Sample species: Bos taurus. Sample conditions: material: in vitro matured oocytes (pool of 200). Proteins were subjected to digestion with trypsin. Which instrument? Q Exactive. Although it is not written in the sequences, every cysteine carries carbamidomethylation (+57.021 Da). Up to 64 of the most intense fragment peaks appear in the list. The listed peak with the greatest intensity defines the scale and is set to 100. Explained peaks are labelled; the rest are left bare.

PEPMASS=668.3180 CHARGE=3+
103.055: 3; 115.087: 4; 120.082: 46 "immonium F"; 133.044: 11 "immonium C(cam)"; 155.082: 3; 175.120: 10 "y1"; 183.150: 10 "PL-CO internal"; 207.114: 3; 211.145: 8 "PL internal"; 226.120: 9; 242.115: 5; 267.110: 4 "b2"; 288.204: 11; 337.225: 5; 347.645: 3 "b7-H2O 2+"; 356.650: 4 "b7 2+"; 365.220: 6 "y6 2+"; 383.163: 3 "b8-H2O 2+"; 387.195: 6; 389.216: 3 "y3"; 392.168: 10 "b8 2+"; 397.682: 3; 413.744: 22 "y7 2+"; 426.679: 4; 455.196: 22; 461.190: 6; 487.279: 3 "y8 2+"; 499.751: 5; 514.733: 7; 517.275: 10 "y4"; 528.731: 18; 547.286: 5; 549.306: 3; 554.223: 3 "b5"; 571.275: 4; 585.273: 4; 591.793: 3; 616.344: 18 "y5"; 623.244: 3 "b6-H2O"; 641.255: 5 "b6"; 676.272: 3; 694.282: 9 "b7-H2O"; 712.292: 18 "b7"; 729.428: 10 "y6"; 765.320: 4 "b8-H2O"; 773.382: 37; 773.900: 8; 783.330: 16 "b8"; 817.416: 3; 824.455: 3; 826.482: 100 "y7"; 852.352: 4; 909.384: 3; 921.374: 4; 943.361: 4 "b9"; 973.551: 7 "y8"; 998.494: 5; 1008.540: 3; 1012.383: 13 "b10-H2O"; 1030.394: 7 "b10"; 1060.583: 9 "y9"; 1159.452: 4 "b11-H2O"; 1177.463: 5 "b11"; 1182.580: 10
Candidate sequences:
#1 EHASESAACSFPLVQVDR (almost certain)
Modifications: only the fixed ones; Formula: C84H131N25O30S; Monoisotopic mass: 2001.9214 Da; Precursor mass error: +5.4 ppm; Backbone bonds with an ion: 13 of 17; From protein: NACHT, LRR and PYD domains-containing protein 5 (NLRP5, Q647I9); Organism: Bos taurus; Residues whose order the peaks leave open: E1-H2, A3-E5, V16-D17